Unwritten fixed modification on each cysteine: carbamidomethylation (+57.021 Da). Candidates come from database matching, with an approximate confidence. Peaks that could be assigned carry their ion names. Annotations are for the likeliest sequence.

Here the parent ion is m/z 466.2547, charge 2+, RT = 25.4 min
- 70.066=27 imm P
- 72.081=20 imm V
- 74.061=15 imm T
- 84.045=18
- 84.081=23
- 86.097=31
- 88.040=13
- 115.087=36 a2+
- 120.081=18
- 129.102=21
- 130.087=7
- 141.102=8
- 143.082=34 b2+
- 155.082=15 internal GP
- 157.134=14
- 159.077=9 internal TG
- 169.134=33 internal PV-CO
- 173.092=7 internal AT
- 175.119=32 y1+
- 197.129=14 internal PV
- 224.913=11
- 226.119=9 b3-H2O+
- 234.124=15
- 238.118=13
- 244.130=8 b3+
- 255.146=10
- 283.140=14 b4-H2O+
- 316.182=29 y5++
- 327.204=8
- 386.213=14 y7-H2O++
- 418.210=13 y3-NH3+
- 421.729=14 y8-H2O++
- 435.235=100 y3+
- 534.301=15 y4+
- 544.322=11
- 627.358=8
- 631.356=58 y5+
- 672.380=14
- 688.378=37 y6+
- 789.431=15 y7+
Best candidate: AATGPVPYR 99%
Mods: none
Chemical formula: C42H66N12O12
Mass error: +2.7 ppm
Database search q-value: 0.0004
From protein: Cobaltochelatase subunit CobN (cobN, A0ABY6I545)

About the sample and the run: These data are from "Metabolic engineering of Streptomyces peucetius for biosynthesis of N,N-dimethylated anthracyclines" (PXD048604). The origin of the sample is Streptomyces peucetius subsp. caesius. Proteins were digested with trypsin. Acquisition details: instrument Q Exactive HF, fragmentation HCD.